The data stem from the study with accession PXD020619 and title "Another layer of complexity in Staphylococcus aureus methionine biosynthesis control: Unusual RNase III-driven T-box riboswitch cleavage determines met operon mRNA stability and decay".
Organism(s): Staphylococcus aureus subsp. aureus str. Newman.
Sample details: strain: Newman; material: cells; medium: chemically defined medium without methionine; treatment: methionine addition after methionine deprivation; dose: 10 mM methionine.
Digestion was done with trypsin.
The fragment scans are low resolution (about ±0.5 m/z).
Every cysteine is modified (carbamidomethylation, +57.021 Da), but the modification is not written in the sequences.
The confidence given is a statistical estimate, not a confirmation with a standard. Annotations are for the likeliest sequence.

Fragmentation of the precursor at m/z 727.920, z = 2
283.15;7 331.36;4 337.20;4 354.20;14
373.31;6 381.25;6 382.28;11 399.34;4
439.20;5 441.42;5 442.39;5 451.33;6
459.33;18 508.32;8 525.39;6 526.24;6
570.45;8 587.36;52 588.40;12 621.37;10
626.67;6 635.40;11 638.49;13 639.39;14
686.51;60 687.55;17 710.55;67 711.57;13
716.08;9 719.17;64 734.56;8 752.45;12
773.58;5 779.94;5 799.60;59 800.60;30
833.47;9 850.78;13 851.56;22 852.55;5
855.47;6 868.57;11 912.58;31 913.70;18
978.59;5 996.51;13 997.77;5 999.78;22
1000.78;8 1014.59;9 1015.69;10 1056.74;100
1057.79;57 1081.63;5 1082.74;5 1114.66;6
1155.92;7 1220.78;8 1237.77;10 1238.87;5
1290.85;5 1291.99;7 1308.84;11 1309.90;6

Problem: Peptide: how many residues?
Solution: Peptide length = 15 residues.

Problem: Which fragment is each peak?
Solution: 283.15 b4-NH3 | 331.36 y3 | 381.25 b5-H2O | 382.28 b5-NH3 | 399.34 b5 | 439.20 b6-NH3 | 441.42 y4-H2O | 442.39 y4-NH3 | 459.33 y4 | 525.39 b7-H2O | 570.45 y5-NH3 | 587.36 y5 | 588.40 y5+i | 635.40 y13^2 | 638.49 b8-H2O | 639.39 b8-NH3 | 686.51 y6 | 687.55 y6+i | 719.17 p-H2O^2 | 752.45 b9-NH3 | 799.60 y7 | 800.60 y7+i | 851.56 b10-NH3 | 852.55 b10-NH3+i | 868.57 b10 | 912.58 y8 | 913.70 y8+i | 978.59 b11-H2O | 996.51 b11 | 999.78 y9 | 1000.78 y9+i | 1056.74 y10 | 1057.79 y10+i | 1155.92 y11 | 1220.78 b13-NH3 | 1237.77 b13 | 1238.87 b13+i | 1290.85 b14-H2O | 1308.84 b14 | 1309.90 b14+i

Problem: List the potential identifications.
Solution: ANGGVGSLLVQQLAK
Assignment confidence: confident, 99%

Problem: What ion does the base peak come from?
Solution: m/z 1056.74 is identified as y10, representing the last 10 residues (GSLLVQQLAK), charge 1+.

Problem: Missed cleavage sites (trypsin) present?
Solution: Missed cleavages: none.